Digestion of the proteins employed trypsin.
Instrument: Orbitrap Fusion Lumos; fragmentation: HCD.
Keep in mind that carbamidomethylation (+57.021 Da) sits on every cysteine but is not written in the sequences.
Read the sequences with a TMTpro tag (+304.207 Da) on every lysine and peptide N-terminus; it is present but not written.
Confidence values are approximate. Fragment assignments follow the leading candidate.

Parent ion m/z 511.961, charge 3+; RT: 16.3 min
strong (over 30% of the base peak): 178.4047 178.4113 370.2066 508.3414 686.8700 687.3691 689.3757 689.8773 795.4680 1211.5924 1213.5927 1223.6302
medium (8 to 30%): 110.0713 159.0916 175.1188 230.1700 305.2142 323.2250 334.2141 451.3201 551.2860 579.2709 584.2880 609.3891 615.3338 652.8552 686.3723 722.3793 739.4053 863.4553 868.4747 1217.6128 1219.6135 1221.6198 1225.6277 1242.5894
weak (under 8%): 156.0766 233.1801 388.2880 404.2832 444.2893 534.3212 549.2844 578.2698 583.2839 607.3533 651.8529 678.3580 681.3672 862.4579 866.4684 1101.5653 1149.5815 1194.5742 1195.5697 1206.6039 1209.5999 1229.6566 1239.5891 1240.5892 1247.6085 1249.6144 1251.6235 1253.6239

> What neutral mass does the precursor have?
Applying (m/z − 1.00728) × 3 yields 1532.861 Da.

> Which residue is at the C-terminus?
K, that is, lysine.

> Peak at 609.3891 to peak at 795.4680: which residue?
The observed gap, 186.0789, agrees with the residue mass of tryptophan (W), 186.0793.

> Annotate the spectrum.
451.3201 is y1, 508.3414 is y2, 609.3891 is y3, 795.4680 is y4, 739.4053 is b3, 370.2066 is b3++, 607.3533 is b2-NH3, 722.3793 is b3-NH3, 159.0916 is W immonium, 305.2142 is whole tag

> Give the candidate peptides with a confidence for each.
RYDWTGK
ID confidence: 99%

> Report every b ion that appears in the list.
b3.

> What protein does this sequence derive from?
Frataxin, mitochondrial (FXN, Q16595), residues 165 to 171.